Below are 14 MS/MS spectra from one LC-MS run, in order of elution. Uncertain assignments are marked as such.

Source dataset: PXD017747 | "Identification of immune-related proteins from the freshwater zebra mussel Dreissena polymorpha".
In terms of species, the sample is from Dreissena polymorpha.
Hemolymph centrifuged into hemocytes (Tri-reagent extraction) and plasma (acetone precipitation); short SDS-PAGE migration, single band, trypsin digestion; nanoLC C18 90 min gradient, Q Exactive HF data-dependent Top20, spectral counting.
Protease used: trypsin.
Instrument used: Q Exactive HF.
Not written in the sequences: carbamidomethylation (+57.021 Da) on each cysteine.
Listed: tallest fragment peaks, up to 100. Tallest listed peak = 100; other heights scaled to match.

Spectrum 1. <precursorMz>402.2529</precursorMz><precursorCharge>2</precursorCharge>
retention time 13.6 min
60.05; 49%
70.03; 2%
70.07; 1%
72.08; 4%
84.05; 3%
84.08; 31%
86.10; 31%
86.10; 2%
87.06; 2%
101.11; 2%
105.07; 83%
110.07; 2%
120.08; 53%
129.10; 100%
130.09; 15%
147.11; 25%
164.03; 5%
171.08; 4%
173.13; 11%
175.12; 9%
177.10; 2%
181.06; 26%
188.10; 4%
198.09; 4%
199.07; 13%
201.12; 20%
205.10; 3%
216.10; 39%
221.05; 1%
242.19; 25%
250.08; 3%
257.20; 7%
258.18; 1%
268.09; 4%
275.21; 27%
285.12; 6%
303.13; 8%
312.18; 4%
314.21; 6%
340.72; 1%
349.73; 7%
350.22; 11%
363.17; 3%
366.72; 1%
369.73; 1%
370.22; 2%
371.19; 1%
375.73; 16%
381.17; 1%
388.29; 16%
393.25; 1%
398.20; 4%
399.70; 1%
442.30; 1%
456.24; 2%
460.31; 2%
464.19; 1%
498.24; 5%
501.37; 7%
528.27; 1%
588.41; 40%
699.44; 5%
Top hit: SQSLLKK
Assignment confidence: 85%
Interpreted peaks: 129.10 is y1-H2O, 60.05 is a1, 588.41 is y5, 216.10 is b2, 84.08 is imm(K-NH3), 86.10 is imm(L/I), 275.21 is y2, 242.19 is internal LK, 147.11 is y1, 201.12 is internal SL, 388.29 is y3, 130.09 is y1-NH3, 199.07 is b2-NH3, 173.13 is internal SL-CO, 350.22 is y6-NH3^2, 303.13 is b3, 501.37 is y4, 257.20 is y2-H2O, 349.73 is y6-H2O^2, 285.12 is b3-H2O, 314.21 is internal SLL, 699.44 is y6-NH3, 188.10 is a2, 198.09 is b2-H2O, 398.20 is b4-H2O, 84.05 is imm(Q-NH3), 101.11 is imm(K), 258.18 is y2-NH3, 442.30 is internal SLLK, 393.25 is precursor-H2O^2

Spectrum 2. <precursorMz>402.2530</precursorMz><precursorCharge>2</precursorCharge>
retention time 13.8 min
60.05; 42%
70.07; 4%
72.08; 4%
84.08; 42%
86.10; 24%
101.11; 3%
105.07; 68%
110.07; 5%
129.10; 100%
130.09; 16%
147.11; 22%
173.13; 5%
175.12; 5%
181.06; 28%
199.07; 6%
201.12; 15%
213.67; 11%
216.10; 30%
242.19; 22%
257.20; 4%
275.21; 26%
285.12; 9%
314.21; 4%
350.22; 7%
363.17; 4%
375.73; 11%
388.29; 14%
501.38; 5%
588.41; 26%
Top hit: SQSLLKK
Assignment confidence: 90%
Interpreted peaks: 129.10 is y1-H2O, 60.05 is a1, 84.08 is imm(K-NH3), 216.10 is b2, 588.41 is y5, 275.21 is y2, 86.10 is imm(L/I), 242.19 is internal LK, 147.11 is y1, 130.09 is y1-NH3, 201.12 is internal SL, 388.29 is y3, 285.12 is b3-H2O, 350.22 is y6-NH3^2, 199.07 is b2-NH3, 501.38 is y4, 173.13 is internal SL-CO, 314.21 is internal SLL, 101.11 is imm(K)

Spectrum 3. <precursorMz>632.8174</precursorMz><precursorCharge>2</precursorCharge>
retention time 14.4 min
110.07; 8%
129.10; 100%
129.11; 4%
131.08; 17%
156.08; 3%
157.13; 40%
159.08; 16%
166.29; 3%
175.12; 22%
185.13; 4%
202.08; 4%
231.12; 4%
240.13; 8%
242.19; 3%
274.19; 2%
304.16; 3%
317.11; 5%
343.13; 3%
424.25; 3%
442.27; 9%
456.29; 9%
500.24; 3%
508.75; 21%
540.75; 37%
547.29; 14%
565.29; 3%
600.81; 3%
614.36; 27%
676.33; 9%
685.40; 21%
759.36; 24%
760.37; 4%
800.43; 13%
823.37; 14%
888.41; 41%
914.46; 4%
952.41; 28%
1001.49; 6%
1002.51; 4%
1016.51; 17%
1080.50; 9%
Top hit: none found

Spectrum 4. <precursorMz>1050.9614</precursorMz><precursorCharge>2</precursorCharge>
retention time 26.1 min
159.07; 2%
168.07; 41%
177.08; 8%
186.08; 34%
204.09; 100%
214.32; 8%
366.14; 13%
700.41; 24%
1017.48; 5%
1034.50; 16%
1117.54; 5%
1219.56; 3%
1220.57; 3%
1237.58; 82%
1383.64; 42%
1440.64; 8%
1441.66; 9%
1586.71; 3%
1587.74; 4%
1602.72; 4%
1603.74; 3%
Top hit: unassigned

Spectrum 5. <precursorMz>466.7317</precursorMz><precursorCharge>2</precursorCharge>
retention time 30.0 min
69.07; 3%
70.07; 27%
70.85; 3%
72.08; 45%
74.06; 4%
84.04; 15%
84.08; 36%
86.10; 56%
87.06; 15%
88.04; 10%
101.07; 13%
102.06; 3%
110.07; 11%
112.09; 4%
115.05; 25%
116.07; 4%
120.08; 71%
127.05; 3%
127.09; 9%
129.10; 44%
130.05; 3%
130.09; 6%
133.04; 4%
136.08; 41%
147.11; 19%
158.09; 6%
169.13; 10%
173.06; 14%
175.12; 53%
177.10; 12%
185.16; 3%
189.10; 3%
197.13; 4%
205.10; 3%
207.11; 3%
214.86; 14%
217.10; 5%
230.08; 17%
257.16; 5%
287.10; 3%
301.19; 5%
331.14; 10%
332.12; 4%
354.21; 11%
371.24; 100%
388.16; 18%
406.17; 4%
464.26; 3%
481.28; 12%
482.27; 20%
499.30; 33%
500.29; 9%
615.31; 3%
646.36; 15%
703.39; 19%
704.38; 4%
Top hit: no peptide assigned

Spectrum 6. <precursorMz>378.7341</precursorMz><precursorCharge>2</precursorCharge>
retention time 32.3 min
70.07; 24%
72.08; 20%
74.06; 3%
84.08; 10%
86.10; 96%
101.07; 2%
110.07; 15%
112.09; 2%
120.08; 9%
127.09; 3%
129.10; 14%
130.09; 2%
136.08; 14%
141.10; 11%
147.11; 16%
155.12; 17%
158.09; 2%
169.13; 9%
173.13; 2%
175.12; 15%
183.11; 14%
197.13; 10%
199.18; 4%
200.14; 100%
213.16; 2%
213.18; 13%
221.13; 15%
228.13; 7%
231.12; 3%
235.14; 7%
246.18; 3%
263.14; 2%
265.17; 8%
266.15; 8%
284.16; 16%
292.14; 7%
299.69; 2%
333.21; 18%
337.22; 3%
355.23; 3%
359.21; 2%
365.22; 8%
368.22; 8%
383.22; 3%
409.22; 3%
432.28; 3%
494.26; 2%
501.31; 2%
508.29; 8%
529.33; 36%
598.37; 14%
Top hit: NIPVSVK
Assignment confidence: 85%
Interpreted peaks: 200.14 is a2, 86.10 is imm(L/I), 529.33 is y5, 70.07 is imm(P), 72.08 is imm(V), 333.21 is y3, 284.16 is internal PVS, 147.11 is y1, 129.10 is y1-H2O, 84.08 is imm(K-NH3), 197.13 is internal PV, 169.13 is internal PV-CO, 265.17 is y5^2, 266.15 is internal PVS-H2O, 228.13 is b2, 432.28 is y4, 246.18 is y2, 130.09 is y1-NH3, 494.26 is b5-NH3

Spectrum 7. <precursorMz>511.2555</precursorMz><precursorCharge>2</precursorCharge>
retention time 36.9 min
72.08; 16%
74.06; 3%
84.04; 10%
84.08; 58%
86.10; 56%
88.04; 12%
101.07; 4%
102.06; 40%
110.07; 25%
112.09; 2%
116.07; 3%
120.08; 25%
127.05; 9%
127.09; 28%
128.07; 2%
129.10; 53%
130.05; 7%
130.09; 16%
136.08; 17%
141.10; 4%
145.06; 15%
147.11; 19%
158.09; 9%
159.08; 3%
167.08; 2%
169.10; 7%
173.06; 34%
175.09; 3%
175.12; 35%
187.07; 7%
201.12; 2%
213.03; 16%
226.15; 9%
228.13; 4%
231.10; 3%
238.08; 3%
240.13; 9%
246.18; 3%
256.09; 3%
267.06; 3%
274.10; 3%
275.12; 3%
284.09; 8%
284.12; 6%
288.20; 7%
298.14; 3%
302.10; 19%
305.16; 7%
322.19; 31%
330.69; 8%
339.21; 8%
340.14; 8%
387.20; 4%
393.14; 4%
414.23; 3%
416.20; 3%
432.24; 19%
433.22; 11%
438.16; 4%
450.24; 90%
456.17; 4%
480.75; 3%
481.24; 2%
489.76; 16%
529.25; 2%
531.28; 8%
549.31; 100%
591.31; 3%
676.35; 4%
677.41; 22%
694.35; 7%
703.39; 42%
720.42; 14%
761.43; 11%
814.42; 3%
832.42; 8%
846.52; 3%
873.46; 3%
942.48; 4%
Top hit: not identified

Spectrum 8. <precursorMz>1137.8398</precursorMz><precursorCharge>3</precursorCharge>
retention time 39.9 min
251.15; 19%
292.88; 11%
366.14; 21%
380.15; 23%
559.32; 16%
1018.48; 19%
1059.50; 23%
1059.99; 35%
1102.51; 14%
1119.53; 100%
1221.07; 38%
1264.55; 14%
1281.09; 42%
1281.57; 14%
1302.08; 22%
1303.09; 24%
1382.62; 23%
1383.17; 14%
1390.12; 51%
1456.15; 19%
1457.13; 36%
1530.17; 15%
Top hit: no confident match

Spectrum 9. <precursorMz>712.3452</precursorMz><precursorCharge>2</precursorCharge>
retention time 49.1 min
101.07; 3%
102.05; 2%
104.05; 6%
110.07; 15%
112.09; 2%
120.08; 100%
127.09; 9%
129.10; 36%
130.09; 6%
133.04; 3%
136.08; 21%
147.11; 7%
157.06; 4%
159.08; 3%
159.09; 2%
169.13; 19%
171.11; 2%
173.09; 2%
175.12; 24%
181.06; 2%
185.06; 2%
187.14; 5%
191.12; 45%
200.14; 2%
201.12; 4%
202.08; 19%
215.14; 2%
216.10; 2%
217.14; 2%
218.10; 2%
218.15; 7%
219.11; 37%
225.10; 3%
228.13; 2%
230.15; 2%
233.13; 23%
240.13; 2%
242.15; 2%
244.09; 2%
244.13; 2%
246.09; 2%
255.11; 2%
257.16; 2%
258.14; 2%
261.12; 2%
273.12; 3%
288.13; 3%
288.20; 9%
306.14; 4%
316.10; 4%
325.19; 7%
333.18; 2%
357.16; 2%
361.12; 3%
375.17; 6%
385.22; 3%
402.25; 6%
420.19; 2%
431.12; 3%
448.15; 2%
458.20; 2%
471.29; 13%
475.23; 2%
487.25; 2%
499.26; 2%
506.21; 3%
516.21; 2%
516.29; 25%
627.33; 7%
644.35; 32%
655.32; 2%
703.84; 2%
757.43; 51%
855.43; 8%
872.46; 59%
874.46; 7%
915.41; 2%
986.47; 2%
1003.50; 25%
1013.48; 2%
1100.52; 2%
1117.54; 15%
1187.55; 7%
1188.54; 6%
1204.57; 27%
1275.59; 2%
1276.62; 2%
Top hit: no confident match

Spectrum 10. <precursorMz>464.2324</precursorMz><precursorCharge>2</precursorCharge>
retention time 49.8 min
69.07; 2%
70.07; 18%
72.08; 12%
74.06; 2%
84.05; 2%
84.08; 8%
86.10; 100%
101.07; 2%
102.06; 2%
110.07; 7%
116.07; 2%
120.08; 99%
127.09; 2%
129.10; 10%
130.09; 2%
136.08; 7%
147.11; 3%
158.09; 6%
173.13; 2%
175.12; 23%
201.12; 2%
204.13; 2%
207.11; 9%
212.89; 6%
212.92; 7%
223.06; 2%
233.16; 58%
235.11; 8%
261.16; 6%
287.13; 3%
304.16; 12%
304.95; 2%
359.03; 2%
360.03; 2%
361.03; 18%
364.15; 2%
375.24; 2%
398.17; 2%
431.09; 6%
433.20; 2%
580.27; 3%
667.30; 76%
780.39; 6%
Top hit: FISFEER
Assignment confidence: 95%
Interpreted peaks: 86.10 is imm(L/I), 120.08 is imm(F), 667.30 is y5, 233.16 is a2, 175.12 is y1, 304.16 is y2, 207.11 is internal SF-CO, 235.11 is internal SF, 158.09 is y1-NH3, 780.39 is y6, 261.16 is b2, 580.27 is y4, 287.13 is y2-NH3, 84.05 is imm(E-H2O), 201.12 is internal IS, 102.06 is imm(E), 173.13 is internal IS-CO, 433.20 is y3, 364.15 is internal SFE

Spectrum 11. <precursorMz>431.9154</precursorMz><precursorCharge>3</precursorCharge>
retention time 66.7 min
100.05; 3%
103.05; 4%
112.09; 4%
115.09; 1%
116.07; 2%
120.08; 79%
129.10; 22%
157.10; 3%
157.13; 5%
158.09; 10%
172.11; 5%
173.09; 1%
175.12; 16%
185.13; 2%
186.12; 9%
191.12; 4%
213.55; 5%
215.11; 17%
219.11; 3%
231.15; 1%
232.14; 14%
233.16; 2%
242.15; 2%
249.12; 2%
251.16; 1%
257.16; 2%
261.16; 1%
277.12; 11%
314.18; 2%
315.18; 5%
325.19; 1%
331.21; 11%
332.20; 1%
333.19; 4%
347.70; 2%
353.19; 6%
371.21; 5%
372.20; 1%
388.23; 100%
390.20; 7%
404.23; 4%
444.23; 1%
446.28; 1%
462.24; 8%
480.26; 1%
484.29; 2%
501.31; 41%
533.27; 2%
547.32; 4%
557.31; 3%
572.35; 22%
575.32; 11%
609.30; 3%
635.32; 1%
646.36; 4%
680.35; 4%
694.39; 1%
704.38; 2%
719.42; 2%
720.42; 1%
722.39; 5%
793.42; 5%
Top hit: QTLEHALINVR
Assignment confidence: 60%
Runners-up: QTLEHLAINVR (prob. 10%)
The peaks leave doubt about the order of one residue pair.
Interpreted peaks, taking the likeliest candidate: 388.23 is y3, 501.31 is y4, 175.12 is y1, 158.09 is y1-NH3, 793.42 is b7, 371.21 is y3-NH3, 112.09 is imm(R-NH3), 609.30 is b5, 257.16 is y2-NH3, 484.29 is y4-NH3, 251.16 is y4^2, 325.19 is b3-H2O

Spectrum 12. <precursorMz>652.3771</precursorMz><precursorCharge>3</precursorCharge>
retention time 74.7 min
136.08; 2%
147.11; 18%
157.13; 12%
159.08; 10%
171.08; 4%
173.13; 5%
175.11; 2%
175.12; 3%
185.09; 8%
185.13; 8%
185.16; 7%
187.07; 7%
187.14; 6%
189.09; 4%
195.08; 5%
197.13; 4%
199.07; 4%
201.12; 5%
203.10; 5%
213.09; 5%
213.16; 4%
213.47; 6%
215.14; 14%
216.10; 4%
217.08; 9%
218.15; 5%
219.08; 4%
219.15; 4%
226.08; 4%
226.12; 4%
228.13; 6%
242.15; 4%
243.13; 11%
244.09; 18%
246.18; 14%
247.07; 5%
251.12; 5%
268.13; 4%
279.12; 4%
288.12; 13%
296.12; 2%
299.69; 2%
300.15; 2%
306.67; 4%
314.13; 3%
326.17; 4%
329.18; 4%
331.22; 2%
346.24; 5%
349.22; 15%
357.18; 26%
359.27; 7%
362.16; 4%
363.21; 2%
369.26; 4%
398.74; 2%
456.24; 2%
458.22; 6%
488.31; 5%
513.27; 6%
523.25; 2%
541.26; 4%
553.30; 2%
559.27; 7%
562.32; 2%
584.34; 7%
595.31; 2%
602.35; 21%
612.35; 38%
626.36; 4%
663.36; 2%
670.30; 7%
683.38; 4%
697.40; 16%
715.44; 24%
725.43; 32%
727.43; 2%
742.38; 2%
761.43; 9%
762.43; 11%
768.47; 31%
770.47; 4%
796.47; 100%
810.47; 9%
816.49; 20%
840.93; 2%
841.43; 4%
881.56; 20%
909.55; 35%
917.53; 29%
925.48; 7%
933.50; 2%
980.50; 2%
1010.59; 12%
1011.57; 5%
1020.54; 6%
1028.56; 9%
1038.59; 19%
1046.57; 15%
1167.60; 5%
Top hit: VLRNELALETTLNEIVK
Assignment confidence: 99%
Interpreted peaks: 796.47 is b7, 612.35 is b5, 909.55 is b8, 725.43 is b6, 768.47 is a7, 917.53 is y8, 357.18 is internal NEL, 715.44 is y6, 602.35 is y5, 816.49 is y7, 881.56 is a8, 1038.59 is b9, 244.09 is internal NE, 147.11 is y1, 1046.57 is y9, 215.14 is internal TL, 246.18 is y2, 157.13 is internal LA-CO, 243.13 is internal EL, 1028.56 is y9-H2O, 185.09 is internal TT-H2O, 185.13 is internal LA, 584.34 is y5-H2O, 185.16 is a2, 359.27 is y3, 458.22 is internal TLNE, 228.13 is internal LN, 513.27 is internal LRNE, 187.14 is internal TL-CO, 203.10 is internal TT, 488.31 is y4, 329.18 is internal TLN, 197.13 is internal TL-H2O, 213.16 is b2, 369.26 is b3, 226.08 is internal NE-H2O, 216.10 is internal NE-CO, 306.67 is b5^2, 456.24 is internal NEIV, 595.31 is b5-NH3, 398.74 is b7^2

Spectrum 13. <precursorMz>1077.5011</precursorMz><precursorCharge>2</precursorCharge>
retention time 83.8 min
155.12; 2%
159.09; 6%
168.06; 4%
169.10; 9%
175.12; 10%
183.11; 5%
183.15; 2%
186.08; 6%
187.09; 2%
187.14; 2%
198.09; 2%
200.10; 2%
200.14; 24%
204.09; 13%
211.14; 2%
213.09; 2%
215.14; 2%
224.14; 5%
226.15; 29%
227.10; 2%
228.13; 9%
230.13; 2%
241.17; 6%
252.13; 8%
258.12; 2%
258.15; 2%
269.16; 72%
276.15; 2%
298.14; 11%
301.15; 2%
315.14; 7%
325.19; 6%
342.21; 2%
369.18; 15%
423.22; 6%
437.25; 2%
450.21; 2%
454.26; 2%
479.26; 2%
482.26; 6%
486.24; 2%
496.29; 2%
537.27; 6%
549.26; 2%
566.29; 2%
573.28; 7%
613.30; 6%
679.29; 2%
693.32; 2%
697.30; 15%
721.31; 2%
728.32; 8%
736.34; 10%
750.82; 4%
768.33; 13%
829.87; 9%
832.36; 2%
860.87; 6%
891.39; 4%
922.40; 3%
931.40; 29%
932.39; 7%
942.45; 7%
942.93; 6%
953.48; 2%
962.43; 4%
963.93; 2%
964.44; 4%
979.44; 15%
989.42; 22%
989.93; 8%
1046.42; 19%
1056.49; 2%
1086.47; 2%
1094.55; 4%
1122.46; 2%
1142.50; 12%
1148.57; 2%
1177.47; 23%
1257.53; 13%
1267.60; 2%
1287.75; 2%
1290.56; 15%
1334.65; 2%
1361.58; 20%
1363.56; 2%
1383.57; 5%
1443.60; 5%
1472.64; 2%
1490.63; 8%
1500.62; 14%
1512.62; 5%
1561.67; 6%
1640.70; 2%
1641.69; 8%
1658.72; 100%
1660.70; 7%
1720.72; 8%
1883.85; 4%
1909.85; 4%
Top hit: unassigned

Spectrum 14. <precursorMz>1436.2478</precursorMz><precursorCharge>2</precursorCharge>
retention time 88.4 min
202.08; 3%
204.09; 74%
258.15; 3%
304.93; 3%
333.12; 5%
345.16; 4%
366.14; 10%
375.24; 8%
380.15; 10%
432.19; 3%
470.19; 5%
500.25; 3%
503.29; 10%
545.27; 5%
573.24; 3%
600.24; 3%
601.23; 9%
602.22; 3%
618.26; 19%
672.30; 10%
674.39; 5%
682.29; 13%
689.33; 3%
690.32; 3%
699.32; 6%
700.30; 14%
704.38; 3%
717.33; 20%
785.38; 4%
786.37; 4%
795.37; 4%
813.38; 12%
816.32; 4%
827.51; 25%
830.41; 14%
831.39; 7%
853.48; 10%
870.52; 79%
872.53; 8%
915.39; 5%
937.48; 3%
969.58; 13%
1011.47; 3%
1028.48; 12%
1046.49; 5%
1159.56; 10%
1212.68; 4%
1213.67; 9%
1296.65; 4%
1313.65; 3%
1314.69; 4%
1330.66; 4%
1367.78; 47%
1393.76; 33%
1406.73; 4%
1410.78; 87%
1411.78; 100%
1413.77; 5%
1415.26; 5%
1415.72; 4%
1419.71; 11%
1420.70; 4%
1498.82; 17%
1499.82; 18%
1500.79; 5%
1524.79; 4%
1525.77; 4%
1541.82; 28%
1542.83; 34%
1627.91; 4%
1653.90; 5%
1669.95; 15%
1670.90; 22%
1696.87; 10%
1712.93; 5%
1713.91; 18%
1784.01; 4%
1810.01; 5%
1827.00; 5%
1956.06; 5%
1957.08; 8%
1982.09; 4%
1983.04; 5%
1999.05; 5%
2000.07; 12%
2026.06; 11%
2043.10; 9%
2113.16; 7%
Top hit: no peptide assigned